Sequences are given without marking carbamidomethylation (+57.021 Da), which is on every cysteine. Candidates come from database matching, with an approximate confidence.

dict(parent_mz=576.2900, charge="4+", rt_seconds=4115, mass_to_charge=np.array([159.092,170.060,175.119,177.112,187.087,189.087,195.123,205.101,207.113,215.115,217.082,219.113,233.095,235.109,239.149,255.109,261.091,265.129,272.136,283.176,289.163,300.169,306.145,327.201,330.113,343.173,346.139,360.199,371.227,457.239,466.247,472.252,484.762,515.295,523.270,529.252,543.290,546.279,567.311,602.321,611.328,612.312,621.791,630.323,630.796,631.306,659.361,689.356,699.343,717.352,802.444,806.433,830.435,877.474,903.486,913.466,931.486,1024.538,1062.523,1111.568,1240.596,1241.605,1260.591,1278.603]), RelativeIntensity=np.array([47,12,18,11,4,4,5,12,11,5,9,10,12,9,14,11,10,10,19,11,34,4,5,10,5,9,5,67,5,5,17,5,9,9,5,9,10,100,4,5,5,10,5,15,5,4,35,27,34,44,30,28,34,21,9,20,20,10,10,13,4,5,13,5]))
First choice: DRLSASSLTMESFAFLWAGGR
Confidence: almost certain
Modifications: none; Cleavages seen: 17 of 20; Species: Homo sapiens; Stretches of unproven order: D1-R2, L3-S4
Peak labels: 159.092 [imm(W)], 175.119 [y1], 189.087 [internal-ES-CO], 205.101 [internal-TM-CO], 207.113 [internal-SF-CO], 215.115 [y2-NH3], 217.082 [internal-ES], 219.113 [internal-FA], 233.095 [internal-TM], 235.109 [internal-SF], 255.109 [b2-NH3], 261.091 [internal-ME], 265.129 [y5-NH3++], 272.136 [b2], 289.163 [y3], 300.169 [internal-LW], 306.145 [internal-SFA], 343.173 [y4-NH3], 360.199 [y4], 457.239 [b9-H2O++], 466.247 [b9++], 472.252 [b4], 515.295 [a5], 529.252 [y5-NH3], 543.290 [b5], 546.279 [y5], 612.312 [b6-H2O], 630.323 [b6], 630.796 [b12-H2O++], 659.361 [y6], 689.356 [a7], 699.343 [b7-H2O], 717.352 [b7], 802.444 [a8], 806.433 [y7], 830.435 [b8], 877.474 [y8], 903.486 [a9], 913.466 [b9-H2O], 931.486 [b9], 1024.538 [y9], 1062.523 [b10], 1111.568 [y10], 1260.591 [b12-H2O], 1278.603 [b12]

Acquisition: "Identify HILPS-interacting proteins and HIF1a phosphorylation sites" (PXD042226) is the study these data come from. The sample was sourced from Homo sapiens. Protein cleavage by trypsin. Acquired on Q Exactive with HCD.